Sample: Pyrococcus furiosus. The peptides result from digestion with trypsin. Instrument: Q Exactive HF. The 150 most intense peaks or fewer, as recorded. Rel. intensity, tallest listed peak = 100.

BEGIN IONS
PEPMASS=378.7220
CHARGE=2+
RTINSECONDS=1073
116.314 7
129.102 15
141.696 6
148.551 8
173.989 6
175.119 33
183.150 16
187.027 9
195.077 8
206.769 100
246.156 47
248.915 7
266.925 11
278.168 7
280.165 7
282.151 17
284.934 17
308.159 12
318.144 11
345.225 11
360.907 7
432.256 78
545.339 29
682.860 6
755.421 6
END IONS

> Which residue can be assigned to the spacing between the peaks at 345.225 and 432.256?
The residue matching the gap of 87.031 is serine (S), residue mass 87.032.

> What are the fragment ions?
[(175.119, "y1"), (246.156, "y2"), (345.225, "y3"), (432.256, "y4"), (545.339, "y5"), (195.077, "b2-NH3"), (308.159, "b3-NH3")]

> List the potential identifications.
NPISVAR
Assignment confidence: firm